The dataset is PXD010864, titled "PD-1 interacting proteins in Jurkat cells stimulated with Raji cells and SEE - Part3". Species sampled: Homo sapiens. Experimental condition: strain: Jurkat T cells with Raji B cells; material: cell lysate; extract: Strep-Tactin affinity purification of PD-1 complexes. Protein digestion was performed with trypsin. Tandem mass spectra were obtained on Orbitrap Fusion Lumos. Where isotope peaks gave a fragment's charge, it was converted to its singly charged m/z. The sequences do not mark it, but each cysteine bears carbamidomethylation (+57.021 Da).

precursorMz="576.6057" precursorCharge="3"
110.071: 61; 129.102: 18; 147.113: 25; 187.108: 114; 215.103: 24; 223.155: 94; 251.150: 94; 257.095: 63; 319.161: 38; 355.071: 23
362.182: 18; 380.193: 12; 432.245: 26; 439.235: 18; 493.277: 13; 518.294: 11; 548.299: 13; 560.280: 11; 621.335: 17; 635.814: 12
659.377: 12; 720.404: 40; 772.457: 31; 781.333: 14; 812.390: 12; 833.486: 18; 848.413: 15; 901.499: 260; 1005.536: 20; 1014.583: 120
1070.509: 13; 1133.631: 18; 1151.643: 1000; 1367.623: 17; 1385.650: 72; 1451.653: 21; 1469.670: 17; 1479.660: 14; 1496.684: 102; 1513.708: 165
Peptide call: no peptide assigned